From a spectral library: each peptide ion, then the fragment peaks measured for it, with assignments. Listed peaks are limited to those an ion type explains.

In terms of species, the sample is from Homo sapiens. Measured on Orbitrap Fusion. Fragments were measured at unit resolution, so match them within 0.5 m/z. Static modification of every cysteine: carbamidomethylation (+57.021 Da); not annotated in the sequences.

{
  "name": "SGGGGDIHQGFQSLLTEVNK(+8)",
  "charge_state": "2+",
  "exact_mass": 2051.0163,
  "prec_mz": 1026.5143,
  "mz_array": [251.12, 269.16, 368.27, 413.28, 431.17, 497.25, 598.28, 681.25, 711.29, 809.32, 810.24, 866.37, 911.47, 1013.37, 1017.71, 1141.47, 1142.47, 1228.46, 1243.63, 1244.68, 1323.57, 1324.51, 1341.54, 1354.66, 1371.58, 1454.68, 1455.66, 1508.70],
  "intensity_array": [349, 999, 544, 350, 493, 431, 587, 548, 375, 531, 344, 336, 373, 328, 737, 448, 367, 366, 529, 325, 308, 305, 421, 333, 309, 323, 289, 293],
  "assignment": ["y2-H2O", "y2", "y3", "b6-H2O", "b6", "y4", "y5", "b8", "y6", "b9", "b9 isotope", "b10", "y8", "b11", "prec-H2O++", "b12", "b12 isotope", "b13", "y11", "y11 isotope", "b14-H2O", "b14-H2O isotope", "b14", "y12-NH3", "y12", "b15", "b15 isotope", "y13"]
}
Confidence: almost certain, 99%

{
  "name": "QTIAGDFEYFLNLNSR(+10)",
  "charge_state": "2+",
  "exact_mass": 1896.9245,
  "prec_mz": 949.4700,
  "mz_array": [185.16, 202.10, 212.08, 230.15, 272.09, 325.23, 343.24, 368.17, 386.21, 396.17, 397.23, 443.24, 454.19, 499.25, 568.26, 569.26, 613.36, 614.39, 726.41, 727.37, 873.53, 874.54, 940.68, 1036.54, 1037.58, 1165.58, 1166.60, 1312.62, 1313.62, 1427.70, 1428.62, 1484.66, 1485.70, 1555.71, 1668.79, 1669.77],
  "intensity_array": [622, 304, 744, 430, 505, 520, 358, 205, 312, 263, 388, 170, 188, 255, 209, 255, 662, 178, 486, 222, 714, 201, 424, 999, 557, 597, 467, 858, 682, 280, 187, 939, 928, 854, 282, 289],
  "assignment": ["y1", "a2", "b2-H2O", "b2", "y2", "b3-H2O", "b3", "y3-H2O", "y3", "b4-H2O", "b4-NH3", "a5", "b5-NH3", "y4", "b6-H2O", "b6-NH3", "y5", "y5 isotope", "y6", "y6 isotope", "y7", "y7 isotope", "prec-H2O++", "y8", "y8 isotope", "y9", "y9 isotope", "y10", "y10 isotope", "y11", "y11 isotope", "y12", "y12 isotope", "y13", "y14", "y14 isotope"]
}
Confidence: almost certain, 99%

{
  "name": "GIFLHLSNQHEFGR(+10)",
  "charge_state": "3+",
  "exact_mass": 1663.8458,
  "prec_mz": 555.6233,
  "mz_array": [143.13, 171.08, 185.11, 242.11, 318.17, 389.23, 412.35, 449.31, 492.62, 518.30, 519.25, 549.50, 568.30, 617.71, 655.28, 656.29, 665.35, 674.45, 681.35, 766.35, 783.28, 897.41, 898.36, 984.40, 985.40, 1079.49, 1097.48, 1098.46],
  "intensity_array": [999, 297, 201, 114, 324, 461, 499, 104, 310, 535, 124, 393, 98, 362, 395, 140, 72, 97, 133, 97, 125, 200, 77, 928, 448, 70, 561, 296],
  "assignment": ["a2", "b2", "y1", "y2", "b3", "y3", "y10+++", "y7++", "y8++", "y4", "y4 isotope", "y9++", "b5", "y10++", "y5", "y5 isotope", "y11-H2O++", "y11++", "b6", "y6-NH3", "y6", "y7", "y7 isotope", "y8", "y8 isotope", "y9-H2O", "y9", "y9 isotope"]
}
Confidence: almost certain, 99%

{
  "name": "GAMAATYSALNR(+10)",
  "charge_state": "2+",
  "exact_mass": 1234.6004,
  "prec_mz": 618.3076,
  "mz_array": [129.13, 136.10, 167.01, 185.12, 242.12, 260.11, 281.08, 299.16, 303.16, 331.14, 374.13, 412.26, 483.21, 552.38, 570.31, 571.27, 733.40, 734.37, 834.41, 835.40, 887.41, 905.43, 906.44, 958.49, 976.46, 977.47, 1107.48],
  "intensity_array": [128, 109, 79, 259, 117, 412, 107, 113, 87, 192, 67, 121, 168, 71, 507, 124, 569, 203, 936, 391, 170, 999, 436, 139, 545, 271, 67],
  "assignment": ["b2", "imm. Y", "y1-H2O", "y1", "b3-H2O", "b3", "y2-H2O", "y2", "a4", "b4", "a5", "y3", "y4", "y5-H2O", "y5", "y5 isotope", "y6", "y6 isotope", "y7", "y7 isotope", "y8-H2O", "y8", "y8 isotope", "y9-H2O", "y9", "y9 isotope", "y10"]
}
Confidence: almost certain, 99%